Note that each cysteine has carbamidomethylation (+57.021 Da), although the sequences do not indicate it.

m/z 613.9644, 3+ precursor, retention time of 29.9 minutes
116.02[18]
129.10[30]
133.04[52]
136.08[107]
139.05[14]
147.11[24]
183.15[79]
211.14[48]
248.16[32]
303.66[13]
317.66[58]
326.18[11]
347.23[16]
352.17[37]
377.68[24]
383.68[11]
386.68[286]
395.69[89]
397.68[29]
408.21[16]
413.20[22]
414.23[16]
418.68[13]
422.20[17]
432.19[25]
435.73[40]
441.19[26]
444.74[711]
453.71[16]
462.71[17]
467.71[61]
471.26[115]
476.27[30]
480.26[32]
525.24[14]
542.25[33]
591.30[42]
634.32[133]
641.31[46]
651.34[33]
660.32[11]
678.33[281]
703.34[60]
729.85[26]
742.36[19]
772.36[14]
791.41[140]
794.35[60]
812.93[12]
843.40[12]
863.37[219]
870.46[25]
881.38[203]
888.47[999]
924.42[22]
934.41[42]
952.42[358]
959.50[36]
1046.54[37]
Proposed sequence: KGDLGYCSAPLSDEVTK
Estimated confidence: 99%
Mods: only the fixed ones | Calculated mass: 1838.8720 Da | Mass error: -0.4 ppm | Intensity explained: 85% | Measured neutral mass: 1838.871 Da
What each peak is: y8 (888.47), y8++ (444.74), b9 (952.42), y6 (678.33), b8-H2O (863.37), b8 (881.38), y7 (791.41), b6 (634.32), b5 (471.26), imm(Y) (136.08), PL-CO internal (183.15), b9-H2O++ (467.71), b7 (794.35), b6++ (317.66), imm(C(cam)) (133.04), PL internal (211.14), PLSDEV internal (641.31), y5 (591.30), b9-H2O (934.41), y8-H2O++ (435.73), y10 (1046.54), y9 (959.50), PLSDE internal (542.25), y2 (248.16), y9++ (480.26), y1-H2O (129.10), y4 (476.27), b7++ (397.68), b8++ (441.19), y8-H2O (870.46), b8-H2O++ (432.19), y1 (147.11), a9 (924.42), PLSD internal (413.20), y3 (347.23), b4 (414.23), b10++ (525.24), y6-H2O (660.32)

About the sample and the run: The sample: run type: standard. Precursors were fragmented using HCD. The sample consists of synthetic peptides.